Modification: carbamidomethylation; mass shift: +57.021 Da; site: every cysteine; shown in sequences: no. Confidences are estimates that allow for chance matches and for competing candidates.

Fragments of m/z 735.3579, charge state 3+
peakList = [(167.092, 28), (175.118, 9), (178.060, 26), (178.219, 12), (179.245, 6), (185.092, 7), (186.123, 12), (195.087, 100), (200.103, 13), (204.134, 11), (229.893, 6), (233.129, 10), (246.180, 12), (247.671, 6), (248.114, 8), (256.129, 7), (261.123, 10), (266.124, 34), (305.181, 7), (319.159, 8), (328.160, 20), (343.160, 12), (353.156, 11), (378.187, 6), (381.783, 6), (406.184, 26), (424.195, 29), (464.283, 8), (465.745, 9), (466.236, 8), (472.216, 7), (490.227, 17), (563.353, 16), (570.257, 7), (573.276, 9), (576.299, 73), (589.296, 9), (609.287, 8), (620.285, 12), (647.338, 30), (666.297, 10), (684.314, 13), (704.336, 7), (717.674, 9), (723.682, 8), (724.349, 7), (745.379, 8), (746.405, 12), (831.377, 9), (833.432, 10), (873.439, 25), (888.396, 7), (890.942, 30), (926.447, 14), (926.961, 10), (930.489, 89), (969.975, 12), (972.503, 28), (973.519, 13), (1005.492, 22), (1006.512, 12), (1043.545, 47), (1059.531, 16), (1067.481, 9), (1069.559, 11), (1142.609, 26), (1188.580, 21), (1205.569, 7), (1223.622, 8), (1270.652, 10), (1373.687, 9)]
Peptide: GHASAPYFGKEEPSVAPSSTGK (prob. 0.99)
PTMs: none
Calculated monoisotopic mass: 2203.0546 Da
Error: -1.2 ppm
Intensity explained: 59%
Bond coverage: 17 of 21
From protein: NADH dehydrogenase [ubiquinone] 1 alpha subcomplex assembly factor 2 (NDUFAF2, Q8N183)
Residues: 131-152
Protein's organism: Homo sapiens
Observed mass: 2203.052 Da
Fragment assignments:
167.092,a2
185.092,PS internal
186.123,y2-H2O
195.087,b2
204.134,y2
248.114,b3-H2O
256.129,SAP internal
261.123,b6^2+
266.124,b3
305.181,y3
343.160,APSS internal
353.156,b4
406.184,b5-H2O
424.195,b5
465.745,y10^2+
573.276,b11^2+
576.299,y6
647.338,y7
666.297,b7-H2O
684.314,b7
746.405,y8
831.377,b8
833.432,y9
888.396,b9
890.942,y17^2+
926.447,y18^2+
930.489,y10
969.975,y19^2+
1005.492,y20^2+
1059.531,y11
1188.580,y12
1373.687,y14
Probably co-isolated: AQQVAVQEQEIAR (2+, m/z 735.39): y1 175.118, b2 200.103, b3 328.160, y6 745.379, y7 873.439, y8 972.503, y9 1043.545, y10 1142.609

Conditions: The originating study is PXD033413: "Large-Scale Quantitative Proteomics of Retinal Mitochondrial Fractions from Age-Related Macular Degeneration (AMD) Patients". Species sampled: Homo sapiens. The peptides result from digestion with trypsin. The data come from Orbitrap Fusion Lumos.